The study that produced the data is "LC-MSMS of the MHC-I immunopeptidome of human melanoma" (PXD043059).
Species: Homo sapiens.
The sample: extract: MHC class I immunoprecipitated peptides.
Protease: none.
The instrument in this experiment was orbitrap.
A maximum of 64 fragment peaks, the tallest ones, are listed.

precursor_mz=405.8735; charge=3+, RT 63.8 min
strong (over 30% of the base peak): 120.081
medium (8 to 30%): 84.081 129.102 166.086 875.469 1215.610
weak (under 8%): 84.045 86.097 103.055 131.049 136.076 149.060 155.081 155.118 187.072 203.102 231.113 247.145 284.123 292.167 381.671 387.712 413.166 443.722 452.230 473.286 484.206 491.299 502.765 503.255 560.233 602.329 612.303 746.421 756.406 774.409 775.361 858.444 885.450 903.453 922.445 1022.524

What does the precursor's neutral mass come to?
In daltons, 1214.599, from (m/z − 1.00728) × 3.

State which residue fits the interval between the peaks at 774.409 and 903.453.
The gap is 129.044, which matches glutamate (E), residue mass 129.043.

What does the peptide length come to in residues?
Number of residues: 10.

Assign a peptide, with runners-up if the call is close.
KYKAPGEEFF (prob. 0.99)

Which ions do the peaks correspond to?
mz,ion
84.045,Imm-E-H2O
84.081,Imm-K-NH3
120.081,Imm-F
136.076,Imm-Y
155.081,PG internal
166.086,y1
187.072,GE internal
284.123,PGE internal
292.167,b2
387.712,b7^2
413.166,PGEE internal
443.722,b8-NH3^2
452.230,b8^2
473.286,b4-H2O
491.299,b4
560.233,PGEEF internal
746.421,a7
756.406,b7-H2O
774.409,b7
885.450,b8-H2O
903.453,b8
1215.610,precursor

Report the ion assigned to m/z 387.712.
m/z 387.712 is b7^2: the first 7 residues (KYKAPGE), charge 2+.

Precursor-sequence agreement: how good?
The calculated m/z comes out at 405.8730, for an error of +1.2 ppm.